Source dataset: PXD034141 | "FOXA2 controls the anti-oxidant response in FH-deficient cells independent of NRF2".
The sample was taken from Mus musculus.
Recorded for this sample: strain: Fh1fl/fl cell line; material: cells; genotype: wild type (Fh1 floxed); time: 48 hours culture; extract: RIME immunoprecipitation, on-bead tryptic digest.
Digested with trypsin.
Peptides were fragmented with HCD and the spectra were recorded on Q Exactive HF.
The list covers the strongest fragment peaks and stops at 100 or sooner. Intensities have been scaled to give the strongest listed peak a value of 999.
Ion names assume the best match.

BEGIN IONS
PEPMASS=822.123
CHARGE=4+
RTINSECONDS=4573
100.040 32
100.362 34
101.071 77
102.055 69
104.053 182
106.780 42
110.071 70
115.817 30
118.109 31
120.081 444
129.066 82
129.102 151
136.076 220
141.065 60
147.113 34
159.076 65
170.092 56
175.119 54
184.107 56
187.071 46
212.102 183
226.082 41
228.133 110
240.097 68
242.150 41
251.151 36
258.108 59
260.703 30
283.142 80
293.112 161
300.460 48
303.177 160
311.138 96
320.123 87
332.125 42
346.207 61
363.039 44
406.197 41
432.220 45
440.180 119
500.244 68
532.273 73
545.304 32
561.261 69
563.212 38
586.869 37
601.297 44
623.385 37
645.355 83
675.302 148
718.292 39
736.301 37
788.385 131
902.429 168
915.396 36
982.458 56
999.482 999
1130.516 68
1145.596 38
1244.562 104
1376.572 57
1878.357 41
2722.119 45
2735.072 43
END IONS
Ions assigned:
mz,ion
175.12,y1
303.18,y2
432.22,y3
561.26,y4
675.30,y5
788.39,y6
902.43,y7
999.48,y8
500.24,y8++
1130.52,y9
1244.56,y10
187.07,b2
563.21,b5
1376.57,b12
982.46,y8-NH3
159.08,a2
184.11,internal PN-CO
212.10,internal PN
228.13,internal LN
240.10,internal EQ-H2O
258.11,internal EQ
283.14,internal FY-CO
293.11,internal YE
311.14,internal FY
406.20,internal YEI
440.18,internal FYE
101.07,imm(Q)
102.06,imm(E)
104.05,imm(M)
120.08,imm(F)
136.08,imm(Y)
Putative peptide: ADNN(+0.98)FNKEQQN(+0.98)AFYEILNMPNLNEEQR (15%); alternatively ADN(+0.98)NFNKEQQN(+0.98)AFYEILNMPNLNEEQR (15%); alternatively ADNN(+0.98)FN(+0.98)KEQQNAFYEILNMPNLNEEQR (10%); alternatively ADN(+0.98)NFN(+0.98)KEQQNAFYEILNMPNLNEEQR (10%); alternatively another sequence or form (50%)